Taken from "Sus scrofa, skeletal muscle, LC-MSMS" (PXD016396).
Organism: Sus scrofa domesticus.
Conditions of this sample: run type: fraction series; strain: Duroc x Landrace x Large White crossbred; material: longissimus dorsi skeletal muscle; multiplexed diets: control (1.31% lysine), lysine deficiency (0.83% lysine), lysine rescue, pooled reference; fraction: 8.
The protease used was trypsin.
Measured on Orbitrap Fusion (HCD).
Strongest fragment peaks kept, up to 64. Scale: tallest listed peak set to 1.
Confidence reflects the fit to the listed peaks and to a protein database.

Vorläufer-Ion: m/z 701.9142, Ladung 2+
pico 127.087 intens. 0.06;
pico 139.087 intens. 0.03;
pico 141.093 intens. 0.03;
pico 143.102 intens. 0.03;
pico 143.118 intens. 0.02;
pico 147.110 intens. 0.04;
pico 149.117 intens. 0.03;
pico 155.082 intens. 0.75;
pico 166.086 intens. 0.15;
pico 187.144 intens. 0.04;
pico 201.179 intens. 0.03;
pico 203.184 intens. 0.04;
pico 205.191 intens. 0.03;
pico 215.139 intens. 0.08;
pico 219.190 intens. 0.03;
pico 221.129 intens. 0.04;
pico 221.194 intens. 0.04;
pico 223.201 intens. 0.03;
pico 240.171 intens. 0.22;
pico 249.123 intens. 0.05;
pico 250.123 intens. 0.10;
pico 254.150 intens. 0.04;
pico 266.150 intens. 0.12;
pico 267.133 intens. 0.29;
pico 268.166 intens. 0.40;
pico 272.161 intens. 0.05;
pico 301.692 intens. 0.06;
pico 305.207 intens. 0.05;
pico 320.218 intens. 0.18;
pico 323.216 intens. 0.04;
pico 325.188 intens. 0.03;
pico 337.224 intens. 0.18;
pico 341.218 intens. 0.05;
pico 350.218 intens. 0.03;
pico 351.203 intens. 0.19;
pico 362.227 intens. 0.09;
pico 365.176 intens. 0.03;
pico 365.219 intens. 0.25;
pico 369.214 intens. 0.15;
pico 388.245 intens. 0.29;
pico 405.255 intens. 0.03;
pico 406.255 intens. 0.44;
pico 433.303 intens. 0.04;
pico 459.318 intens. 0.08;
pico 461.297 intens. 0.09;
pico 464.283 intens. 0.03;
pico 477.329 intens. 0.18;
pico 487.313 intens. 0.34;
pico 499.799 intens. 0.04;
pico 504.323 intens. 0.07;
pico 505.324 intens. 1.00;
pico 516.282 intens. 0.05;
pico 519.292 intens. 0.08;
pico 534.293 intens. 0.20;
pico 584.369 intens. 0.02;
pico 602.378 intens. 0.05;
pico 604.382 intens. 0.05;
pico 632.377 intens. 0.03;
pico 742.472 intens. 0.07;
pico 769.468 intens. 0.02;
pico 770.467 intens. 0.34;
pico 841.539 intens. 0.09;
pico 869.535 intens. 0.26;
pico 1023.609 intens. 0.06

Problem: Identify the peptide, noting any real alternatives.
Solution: [+304.2054]-TVPPAVPGITF [0.99]

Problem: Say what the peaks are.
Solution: 127.087 = PG-CO internal, 155.082 = PG internal, 166.086 = y1, 187.144 = IT-CO internal, 215.139 = IT internal, 249.123 = y2-H2O, 254.150 = VPG internal, 266.150 = PPA internal, 267.133 = y2, 268.166 = PAV internal, 272.161 = GIT internal, 325.188 = AVPG internal, 365.219 = VPPA internal, 369.214 = PGIT internal, 406.255 = b1, 477.329 = a2, 487.313 = b2-H2O, 505.324 = b2, 516.282 = y5-H2O, 519.292 = PPAVPG internal, 534.293 = y5, 584.369 = b3-H2O, 602.378 = b3, 742.472 = a5, 770.467 = b5, 841.539 = a6, 869.535 = b6, 1023.609 = b8

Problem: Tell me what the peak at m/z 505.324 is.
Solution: The identity of the m/z 505.324 peak is b2: the first 2 residues (TV), charge 1+.

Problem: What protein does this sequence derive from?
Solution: Fructose-bisphosphate aldolase (ALDOA, A0A8D1HN75), residues 432 to 442; it is shared, with other genes numbering 1.

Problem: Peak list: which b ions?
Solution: b1, b2, b3, b5, b6 and b8.